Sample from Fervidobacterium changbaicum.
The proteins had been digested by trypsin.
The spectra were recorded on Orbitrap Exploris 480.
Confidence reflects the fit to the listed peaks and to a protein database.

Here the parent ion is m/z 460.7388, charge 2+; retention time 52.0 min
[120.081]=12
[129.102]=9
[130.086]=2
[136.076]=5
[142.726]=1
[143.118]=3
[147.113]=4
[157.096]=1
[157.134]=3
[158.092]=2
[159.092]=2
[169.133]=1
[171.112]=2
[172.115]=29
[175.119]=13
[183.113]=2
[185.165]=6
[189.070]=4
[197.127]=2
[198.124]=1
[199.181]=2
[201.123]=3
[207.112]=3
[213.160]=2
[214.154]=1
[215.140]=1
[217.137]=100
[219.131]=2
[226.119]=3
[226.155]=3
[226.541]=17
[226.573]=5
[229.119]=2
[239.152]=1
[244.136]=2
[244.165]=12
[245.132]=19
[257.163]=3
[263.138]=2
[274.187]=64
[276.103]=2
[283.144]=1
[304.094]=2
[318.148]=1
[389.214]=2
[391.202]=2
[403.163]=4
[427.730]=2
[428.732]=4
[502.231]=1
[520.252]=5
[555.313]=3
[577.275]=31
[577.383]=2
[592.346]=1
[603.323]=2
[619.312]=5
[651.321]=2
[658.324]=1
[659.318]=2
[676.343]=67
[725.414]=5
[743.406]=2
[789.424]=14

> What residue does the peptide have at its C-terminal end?
R, arginine.

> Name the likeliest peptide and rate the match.
MIVGMDVR
Certainty: confident

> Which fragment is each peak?
internal-VG-CO 129.102
internal-VG 157.096
y_1-NH3 158.092
y_1 175.119
internal-IV-CO 185.165
internal-GM 189.070
internal-IV 213.160
a_2 217.137
b_2 245.132
y_2-NH3 257.163
y_2 274.187
internal-GMD 304.094
y_3 389.214
internal-VGMD 403.163
y_4 520.252
y_5 577.275
y_6-NH3 659.318
y_6 676.343
y_7 789.424